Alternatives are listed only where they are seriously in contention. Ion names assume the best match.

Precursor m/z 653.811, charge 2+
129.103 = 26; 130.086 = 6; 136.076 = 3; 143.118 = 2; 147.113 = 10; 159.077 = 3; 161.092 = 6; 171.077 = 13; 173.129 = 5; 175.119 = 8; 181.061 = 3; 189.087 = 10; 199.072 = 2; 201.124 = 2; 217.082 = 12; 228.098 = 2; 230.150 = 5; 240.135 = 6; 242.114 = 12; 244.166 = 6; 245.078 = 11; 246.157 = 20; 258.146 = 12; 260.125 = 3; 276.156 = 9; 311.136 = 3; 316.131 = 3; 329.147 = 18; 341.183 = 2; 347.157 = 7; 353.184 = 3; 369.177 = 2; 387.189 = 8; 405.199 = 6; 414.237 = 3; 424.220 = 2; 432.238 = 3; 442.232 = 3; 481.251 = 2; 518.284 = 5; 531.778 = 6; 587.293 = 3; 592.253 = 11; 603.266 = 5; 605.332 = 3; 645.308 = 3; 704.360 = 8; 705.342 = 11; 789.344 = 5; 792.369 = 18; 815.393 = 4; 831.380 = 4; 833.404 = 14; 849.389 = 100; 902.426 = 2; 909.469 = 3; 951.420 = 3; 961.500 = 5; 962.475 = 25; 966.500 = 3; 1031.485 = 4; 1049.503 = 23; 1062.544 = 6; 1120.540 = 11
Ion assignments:
* 129.103 = y1-18
* 833.404 = y6
* 258.146 = y2-18
* 217.082 = a2
* 245.078 = b2
* 147.113 = y1
* 276.156 = y2
* 387.189 = y3-18
* 704.360 = y5
* 531.778 = y8^2
* 1062.544 = y8
* 405.199 = y3
* 130.086 = y1-17
* 961.500 = y7
* 518.284 = y4
* 603.266 = b5
* 789.344 = b6
* 815.393 = y6-18
* 587.293 = y9-18^2
* 902.426 = b7
* 481.251 = y7^2
Leading candidate: DETKEWIEEK, 0.99
Modified residues: none; Bond coverage: 8 of 9; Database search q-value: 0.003; Protein match: Spectrin alpha chain, non-erythrocytic 1 (Sptan1, P16546); Cleavage: one end was not made by the enzyme; Residues whose order the peaks leave open: D1-E2

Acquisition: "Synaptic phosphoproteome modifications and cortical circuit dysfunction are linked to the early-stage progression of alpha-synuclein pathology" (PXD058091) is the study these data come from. The sample is from Mus musculus. Recorded for this sample: strain: C57; material: sensorimotor cortex homogenate; treatment: alpha-synuclein preformed fibrils; time: 3 months post-injection; extract: phosphopeptide enrichment (PolyMAC). Proteins were digested with trypsin. Acquired on Orbitrap Fusion Lumos with HCD.